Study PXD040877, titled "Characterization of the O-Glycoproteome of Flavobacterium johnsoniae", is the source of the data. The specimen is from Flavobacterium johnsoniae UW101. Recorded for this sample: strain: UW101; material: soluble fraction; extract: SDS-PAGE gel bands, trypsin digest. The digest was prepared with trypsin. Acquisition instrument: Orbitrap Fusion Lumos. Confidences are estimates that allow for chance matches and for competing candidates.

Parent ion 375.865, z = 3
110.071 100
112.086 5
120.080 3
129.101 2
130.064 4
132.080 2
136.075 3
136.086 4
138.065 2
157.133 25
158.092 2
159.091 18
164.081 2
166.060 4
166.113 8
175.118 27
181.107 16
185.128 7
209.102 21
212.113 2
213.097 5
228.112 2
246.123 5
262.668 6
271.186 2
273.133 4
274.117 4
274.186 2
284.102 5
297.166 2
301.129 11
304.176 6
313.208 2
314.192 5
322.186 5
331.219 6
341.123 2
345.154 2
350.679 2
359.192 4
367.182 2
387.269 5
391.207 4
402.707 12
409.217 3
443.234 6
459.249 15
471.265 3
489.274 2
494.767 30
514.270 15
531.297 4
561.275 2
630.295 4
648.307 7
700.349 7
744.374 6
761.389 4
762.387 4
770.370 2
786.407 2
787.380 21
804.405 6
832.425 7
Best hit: HAISWAERR
Assignment confidence: firm, 99%
Monoisotopic mass: 1124.5839 Da
Intensity explained: 77%
Explained peaks: imm. H at 110.071; y8++ at 494.767; y1 at 175.118; int(AI-CO) at 157.133; y6-NH3 at 787.380; b2 at 209.102; imm. W at 159.091; a2 at 181.107; y7++ at 459.249; y4-NH3 at 514.270; y6++ at 402.707; y2++ at 166.113; int(AI) at 185.128; y5-NH3 at 700.349; b3-H2O at 304.176; y2 at 331.219; y6 at 804.405; y3-NH3 at 443.234; int(SW-CO) at 246.123; imm. R-NH3 at 112.086; b3 at 322.186; y2-NH3 at 314.192; y5++ at 359.192; int(SW) at 274.117; y4 at 531.297; b4-H2O at 391.207; b4 at 409.217; int(SWA) at 345.154; y5-NH3++ at 350.679; y1-NH3 at 158.092; y2-H2O at 313.208